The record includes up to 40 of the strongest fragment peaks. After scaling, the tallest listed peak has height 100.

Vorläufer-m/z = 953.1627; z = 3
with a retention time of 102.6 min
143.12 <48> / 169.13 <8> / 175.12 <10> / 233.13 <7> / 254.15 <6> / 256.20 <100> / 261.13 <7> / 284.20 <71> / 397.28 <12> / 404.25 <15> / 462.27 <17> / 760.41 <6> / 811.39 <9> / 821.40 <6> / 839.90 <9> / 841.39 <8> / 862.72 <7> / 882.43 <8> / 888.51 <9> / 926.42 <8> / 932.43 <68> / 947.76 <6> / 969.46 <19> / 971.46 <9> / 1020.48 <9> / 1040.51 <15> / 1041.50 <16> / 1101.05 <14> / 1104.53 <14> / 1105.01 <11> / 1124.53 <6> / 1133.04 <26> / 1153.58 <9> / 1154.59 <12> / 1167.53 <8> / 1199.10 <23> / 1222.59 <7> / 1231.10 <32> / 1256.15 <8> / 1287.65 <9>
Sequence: [+57.0215]-LILPVGPAGGNQM[+15.9949]LEQYDKLQDGSIK
P(correct): 35%
Observed mass: 2856.466 Da
Explained peaks: a2 256.20, b2 284.20, a1 143.12, y23^2 1231.10, y21^2 1133.04, y23-64^2 1199.10, y4 404.25, y20^2 1104.53, y21-64^2 1101.05, b3 397.28, y8 888.51, y24^2 1287.65, y18^2 1020.48, internal-M[+15.9949]L-28 233.13, internal-M[+15.9949]L 261.13, y23-17^2 1222.59, internal-PVG 254.15, y21-17^2 1124.53, y7 760.41

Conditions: enzyme=trypsin. Precursors were fragmented using HCD.